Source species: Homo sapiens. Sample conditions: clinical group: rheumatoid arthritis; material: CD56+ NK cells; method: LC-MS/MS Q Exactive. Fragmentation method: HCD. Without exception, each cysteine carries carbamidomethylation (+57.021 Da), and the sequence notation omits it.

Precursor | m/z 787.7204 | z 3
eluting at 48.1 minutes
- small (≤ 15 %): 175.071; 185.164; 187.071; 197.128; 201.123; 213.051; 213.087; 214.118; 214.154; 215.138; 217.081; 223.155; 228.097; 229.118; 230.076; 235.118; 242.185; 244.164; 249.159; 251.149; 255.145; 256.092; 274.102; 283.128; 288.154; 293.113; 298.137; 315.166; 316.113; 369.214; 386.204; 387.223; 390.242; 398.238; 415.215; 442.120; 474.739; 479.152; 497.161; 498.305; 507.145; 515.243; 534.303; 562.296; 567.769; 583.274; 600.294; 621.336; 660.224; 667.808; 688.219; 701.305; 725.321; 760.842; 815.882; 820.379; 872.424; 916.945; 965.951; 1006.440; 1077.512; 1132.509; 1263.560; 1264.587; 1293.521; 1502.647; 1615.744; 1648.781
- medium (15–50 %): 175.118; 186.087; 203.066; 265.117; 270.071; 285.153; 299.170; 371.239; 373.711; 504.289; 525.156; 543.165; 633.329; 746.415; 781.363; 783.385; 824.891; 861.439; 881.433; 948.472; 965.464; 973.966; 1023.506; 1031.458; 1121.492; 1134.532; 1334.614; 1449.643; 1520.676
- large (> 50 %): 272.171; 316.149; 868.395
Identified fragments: y3 +SRK = 390.242; y4 +N = 504.289; y5 +E = 633.329; y6 +L = 746.415; y6++ = 373.711; y7 +D = 861.439; y8 +S = 948.472; y8++ = 474.739; y9 +E = 1077.512; y10 +G = 1134.532; y10++ = 567.769; y11 +E = 1263.560; y12 +A = 1334.614; y12++ = 667.808; y13 +D = 1449.643; y13++ = 725.321; y14 +A = 1520.676; y14++ = 760.842; y15 +K = 1648.781; y15++ = 824.891; y16++ +I = 881.433; y17++ +A = 916.945; y18++ +N = 973.966; y19++ +V = 1023.506; b2 +SD = 203.066; b3 +L = 316.149; b4 +V = 415.215; b6 +NA = 600.294; b16 = 1615.744; y14-H2O = 1502.647; y15-H2O++ = 815.882; y16-H2O++ = 872.424; y18-NH3++ = 965.464; b3-H2O = 298.137; b6-NH3 = 583.274; a2 = 175.071; a3 = 288.154; a4 = 387.223; NA internal = 186.087; AD internal = 187.071; DL-CO internal = 201.123; VN internal = 214.118; ES internal = 217.081; DL internal = 229.118; IK internal = 242.185; GES-H2O internal = 256.092; GES internal = 274.102; VNA internal = 285.153; NAI internal = 299.170; KAD internal = 315.166; DAE internal = 316.113; KADA internal = 386.204; LVNA internal = 398.238
Shortlist:
#1 SDLVNAIKADAEGESDLENSRK, high, 99%
PTMs: none
Precursor mass error: -2.6 ppm
Intensity explained: 57%
Backbone bonds with an ion: 18 of 21
Protein: Talin-1 (TLN1, Q9Y490)
Species: Homo sapiens
Observed mass: 2360.139 Da
Stretches of unproven order: S1-D2, S20-K22